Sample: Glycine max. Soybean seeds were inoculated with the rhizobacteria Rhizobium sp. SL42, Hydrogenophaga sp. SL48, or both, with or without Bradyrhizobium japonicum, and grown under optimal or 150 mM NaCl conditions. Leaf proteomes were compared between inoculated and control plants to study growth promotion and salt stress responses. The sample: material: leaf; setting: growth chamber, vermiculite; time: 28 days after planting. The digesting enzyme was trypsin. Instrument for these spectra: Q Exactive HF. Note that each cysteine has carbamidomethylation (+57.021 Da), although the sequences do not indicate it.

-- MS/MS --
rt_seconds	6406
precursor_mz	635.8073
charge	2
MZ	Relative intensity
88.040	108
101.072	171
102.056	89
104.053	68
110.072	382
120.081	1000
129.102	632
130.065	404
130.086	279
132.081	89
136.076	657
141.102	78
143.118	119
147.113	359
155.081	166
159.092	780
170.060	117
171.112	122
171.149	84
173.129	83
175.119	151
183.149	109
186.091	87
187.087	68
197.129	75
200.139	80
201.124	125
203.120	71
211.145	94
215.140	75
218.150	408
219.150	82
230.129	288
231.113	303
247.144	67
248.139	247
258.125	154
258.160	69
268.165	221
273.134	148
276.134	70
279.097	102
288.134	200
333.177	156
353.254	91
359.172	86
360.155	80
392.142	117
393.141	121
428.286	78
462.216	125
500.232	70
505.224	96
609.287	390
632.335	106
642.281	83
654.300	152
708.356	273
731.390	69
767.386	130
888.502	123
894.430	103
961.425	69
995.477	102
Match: QFTWVFEDAK
Estimated probability: 0.99
Next best: -
Modifications: none
Formula: C61H83N13O17
Calculated monoisotopic mass: 1269.6030 Da
Share of listed intensity explained: 54%
Observed mass: 1269.600 Da
Fragment annotation:
88.040: imm(D)
101.072: a1
102.056: imm(E)
120.081: imm(F)
129.102: y1-H2O
130.086: y1-NH3
147.113: y1
159.092: imm(W)
200.139: y2-H2O
201.124: y2-NH3
218.150: y2
219.150: int VF-CO
247.144: int VF
248.139: a2
258.125: b2-H2O
276.134: b2
288.134: int TW
333.177: y3
359.172: b3-H2O
360.155: b3-NH3
392.142: int FED
462.216: y4
609.287: y5
708.356: y6
894.430: y7
995.477: y8